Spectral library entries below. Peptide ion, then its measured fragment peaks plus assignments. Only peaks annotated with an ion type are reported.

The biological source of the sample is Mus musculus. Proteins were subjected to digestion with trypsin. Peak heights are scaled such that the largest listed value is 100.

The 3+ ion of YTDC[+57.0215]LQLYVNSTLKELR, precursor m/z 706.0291
    133.043 / 8 immonium C(cam)
    136.076 / 100 immonium Y
    175.119 / 12 y1+
    237.123 / 32 a2+
    242.150 / 13 int. LQ
    265.118 / 14 b2+
    276.065 / 16 int. DC[+57.0215]
    288.203 / 17 y2+
    362.134 / 6 b3-H2O+
    377.113 / 6 int. TDC[+57.0215]
    389.148 / 8 int. DC[+57.0215]L
    402.179 / 8 int. C[+57.0215]LQ
    417.245 / 6 y3+
    480.776 / 7 y8++
    517.205 / 7 int. DC[+57.0215]LQ
    530.315 / 7 y9++
    545.344 / 8 y4+
    611.843 / 11 y10++
    658.427 / 6 y5+
    668.386 / 12 y11++
    723.410 / 6 y12-H2O++
    723.905 / 16 y12-NH3++
    732.419 / 9 y12++
    759.473 / 7 y6+
    788.956 / 6 y13++
    789.454 / 6 y13++ isotope
    846.505 / 13 y7+
    926.493 / 7 y15++
    960.547 / 33 y8+
    1059.617 / 25 y9+
    1222.679 / 30 y10+
    1335.759 / 15 y11+
Reliability: very high, 99%